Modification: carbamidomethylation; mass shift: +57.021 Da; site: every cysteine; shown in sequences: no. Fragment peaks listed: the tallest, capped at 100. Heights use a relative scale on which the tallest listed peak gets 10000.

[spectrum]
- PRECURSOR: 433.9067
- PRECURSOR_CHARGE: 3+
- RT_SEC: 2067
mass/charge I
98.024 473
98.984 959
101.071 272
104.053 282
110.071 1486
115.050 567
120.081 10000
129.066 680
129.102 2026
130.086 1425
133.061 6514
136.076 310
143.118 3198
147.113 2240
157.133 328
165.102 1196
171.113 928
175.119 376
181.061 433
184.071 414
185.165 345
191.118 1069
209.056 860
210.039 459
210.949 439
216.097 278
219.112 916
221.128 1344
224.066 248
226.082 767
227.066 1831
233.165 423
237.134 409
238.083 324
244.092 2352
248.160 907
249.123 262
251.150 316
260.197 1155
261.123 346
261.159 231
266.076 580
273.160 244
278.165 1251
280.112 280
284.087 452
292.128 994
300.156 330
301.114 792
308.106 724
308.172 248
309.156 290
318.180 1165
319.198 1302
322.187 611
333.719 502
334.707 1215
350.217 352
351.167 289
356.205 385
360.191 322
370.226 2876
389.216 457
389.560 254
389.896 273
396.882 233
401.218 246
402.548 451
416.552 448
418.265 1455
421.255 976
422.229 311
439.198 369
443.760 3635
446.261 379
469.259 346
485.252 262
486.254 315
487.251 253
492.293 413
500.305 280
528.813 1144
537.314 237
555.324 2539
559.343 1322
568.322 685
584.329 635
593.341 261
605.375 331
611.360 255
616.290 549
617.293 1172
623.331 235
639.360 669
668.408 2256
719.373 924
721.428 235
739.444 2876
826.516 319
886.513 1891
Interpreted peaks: [(147.113, "y1+"), (248.160, "y2+"), (319.198, "y3+"), (418.265, "y4+"), (555.324, "y5+"), (278.165, "y5++"), (668.408, "y6+"), (334.707, "y6++"), (739.444, "y7+"), (370.226, "y7++"), (886.513, "y8+"), (443.760, "y8++"), (500.305, "y9++"), (528.813, "y10++"), (244.092, "b2+"), (301.114, "b3+"), (129.102, "y1-H2O+"), (130.086, "y1-NH3+"), (537.314, "y5-H2O+"), (721.428, "y7-H2O+"), (584.329, "y11-NH3++"), (226.082, "b2-H2O+"), (227.066, "b2-NH3+"), (284.087, "b3-NH3+"), (216.097, "a2+"), (143.118, "internal GL-CO"), (171.113, "internal GL"), (191.118, "internal FA-CO"), (219.112, "internal FA"), (233.165, "internal LF-CO"), (237.134, "internal HV"), (251.150, "internal LH"), (261.159, "internal LF"), (308.172, "internal HVA"), (318.180, "internal GLF"), (322.187, "internal ALH"), (350.217, "internal LHV"), (389.216, "internal GLFA"), (421.255, "internal ALHV"), (469.259, "internal FALH"), (101.071, "immonium Q"), (110.071, "immonium H"), (120.081, "immonium F")]
Potential peptides:
- DQGLFALHVATK (99%)
Modified residues: none | Elemental formula: C59H94N16O17 | Calculated mass: 1298.6983 Da | Precursor mass error: -0.0 ppm | Backbone bonds with an ion: 10 of 11 | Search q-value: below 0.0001 | From protein: Aminopeptidase (NEZAVI_LOCUS7688, A0A9P0MPH8) | Species: Nezara viridula | Observed mass: 1298.698 Da | Order not fixed by the main ion series: D1-Q2

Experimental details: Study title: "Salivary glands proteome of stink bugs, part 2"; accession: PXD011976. Species of origin: Nezara viridula. Salivary glands from four mature females dissected, crushed and sonicated in extraction buffer; reduced, alkylated, cleaned up with a 2D Clean-Up Kit, digested in solution with trypsin; LC-MS/MS on Q Exactive Plus, positive ion mode. Conditions of this sample: material: salivary glands; sex and stage: mature female; extract: soluble protein extract, trypsin digest. Digestion of the proteins employed trypsin. Source instrument: Q Exactive Plus.